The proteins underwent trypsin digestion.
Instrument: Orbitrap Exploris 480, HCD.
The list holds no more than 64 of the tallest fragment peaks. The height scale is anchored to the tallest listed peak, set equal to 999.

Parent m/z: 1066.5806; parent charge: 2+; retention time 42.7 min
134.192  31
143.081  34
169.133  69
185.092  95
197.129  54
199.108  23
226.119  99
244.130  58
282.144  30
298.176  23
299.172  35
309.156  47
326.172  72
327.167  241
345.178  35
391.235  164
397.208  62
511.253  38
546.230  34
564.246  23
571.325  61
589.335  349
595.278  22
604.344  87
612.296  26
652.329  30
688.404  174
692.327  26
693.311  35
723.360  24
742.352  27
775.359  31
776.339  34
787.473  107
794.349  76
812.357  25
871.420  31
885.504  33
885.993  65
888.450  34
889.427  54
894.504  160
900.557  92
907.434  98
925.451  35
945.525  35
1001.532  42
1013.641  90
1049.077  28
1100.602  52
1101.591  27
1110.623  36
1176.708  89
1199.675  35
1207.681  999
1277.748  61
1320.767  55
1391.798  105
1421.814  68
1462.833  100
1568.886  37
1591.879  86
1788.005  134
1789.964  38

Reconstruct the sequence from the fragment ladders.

Taking the precursor at m/z 1066.5806 with its charge of 2+, we get a neutral mass of 2131.147 Da.

The y series is read from the C-terminus and starts from water plus a proton (19.018):
y(n) 391.235: +372.217 = an unresolved gap
y(n) 589.335: +198.100 = maybe P + T; order not shown
y(n) 688.404: +99.069 = V
y(n) 787.473: +99.069 = V
y(n) 900.557: +113.084 = L/I
y(n) 1013.641: +113.084 = L/I
y(n) 1176.708: +163.067 = Y
y(n) 1277.748: +101.040 = T
y(n) 1391.798: +114.050 = N
y(n) 1462.833: +71.035 = A
y(n) 1591.879: +129.046 = E
y(n) 1788.005: +196.126 = maybe P + V; order not shown
What remains between the final y ion and the whole peptide (MH+)? 344.15 = an unresolved gap

b-ion series, N-terminus onward, starting at 1.007 (a proton):
b2 143.081: +142.074 = possibly A + A
b3 244.130: +101.049 = T
b4 345.178: +101.048 = T

Partial sequence: [gap 142.074]TT[gap 196.126]EANTYLLVV[gap 198.100][gap 372.217]. L stands for leucine or isoleucine, which have the same mass.

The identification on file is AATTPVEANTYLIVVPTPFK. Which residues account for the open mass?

The gap of 142.074 is AA, calculated 142.074.
The gap of 196.126 is PV, calculated 196.121.
The gap of 198.100 is PT, calculated 198.100.
The gap of 372.217 is PFK, calculated 372.216.
Whole peptide: calculated 2131.157 Da, measured 2131.147.

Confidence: probable, 90%
Ion assignments: 143.081 (b2) | 169.133 (int(PV-CO)) | 197.129 (int(PV)) | 199.108 (int(TP)) | 226.119 (b3-H2O) | 244.130 (b3) | 298.176 (int(TPV)) | 326.172 (int(PVE)) | 327.167 (b4-H2O) | 345.178 (b4) | 391.235 (y3) | 397.208 (int(PVEA)) | 511.253 (int(PVEAN)) | 571.325 (y5-H2O) | 589.335 (y5) | 612.296 (int(PVEANT)) | 652.329 (b7-H2O) | 688.404 (y6) | 787.473 (y7) | 885.504 (y16-H2O^2) | 885.993 (y16-NH3^2) | 894.504 (y16^2) | 900.557 (y8) | 1013.641 (y9) | 1176.708 (y10) | 1277.748 (y11) | 1391.798 (y12) | 1462.833 (y13) | 1591.879 (y14) | 1788.005 (y16)
Probable second peptide in the scan: GASGGSFFTIPPQVQVEIAAR (2+), giving 564.246 (b7) | 812.357 (b9) | 1110.623 (y10) | 1207.681 (y11) | 1320.767 (y12) | 1421.814 (y13) | 1568.886 (y14)